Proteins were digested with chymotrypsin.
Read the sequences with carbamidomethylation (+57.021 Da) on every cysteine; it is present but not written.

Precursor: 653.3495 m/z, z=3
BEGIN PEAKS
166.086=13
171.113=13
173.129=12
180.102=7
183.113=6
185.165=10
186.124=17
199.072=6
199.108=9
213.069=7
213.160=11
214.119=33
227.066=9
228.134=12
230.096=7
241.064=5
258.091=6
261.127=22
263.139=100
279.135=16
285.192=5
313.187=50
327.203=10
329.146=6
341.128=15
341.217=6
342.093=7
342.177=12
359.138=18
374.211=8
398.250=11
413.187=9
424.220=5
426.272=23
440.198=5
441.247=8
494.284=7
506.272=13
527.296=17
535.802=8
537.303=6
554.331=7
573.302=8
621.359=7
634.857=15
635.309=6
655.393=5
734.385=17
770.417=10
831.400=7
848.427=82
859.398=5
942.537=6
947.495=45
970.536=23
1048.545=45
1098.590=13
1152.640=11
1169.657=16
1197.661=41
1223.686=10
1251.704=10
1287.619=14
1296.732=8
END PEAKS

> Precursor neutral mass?
1957.027 Da [(m/z − 1.00728) × 3].

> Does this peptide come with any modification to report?
No.

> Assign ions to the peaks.
166.086: y1+, 263.139: y2+, 398.250: b4+, 527.296: b5+, 655.393: b6+, 770.417: b7+, 970.536: b9+, 1098.590: b10+, 1197.661: b11+, 1296.732: b12+, 942.537: a9+, 327.203: int. VQV, 329.146: int. VND, 426.272: int. VQVV

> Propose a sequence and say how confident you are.
#1 RAAVEKDTVQVVAVNDPF, probability 99%

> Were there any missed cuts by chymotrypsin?
None.

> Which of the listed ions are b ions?
b4, b5, b6, b7, b9, b10, b11 and b12.

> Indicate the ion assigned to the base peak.
The signal at m/z 263.139 corresponds to y2+, namely the last 2 residues (PF), charge 1+.

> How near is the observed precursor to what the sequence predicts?
That is an error of -0.1 ppm, since the calculated m/z is 653.3496.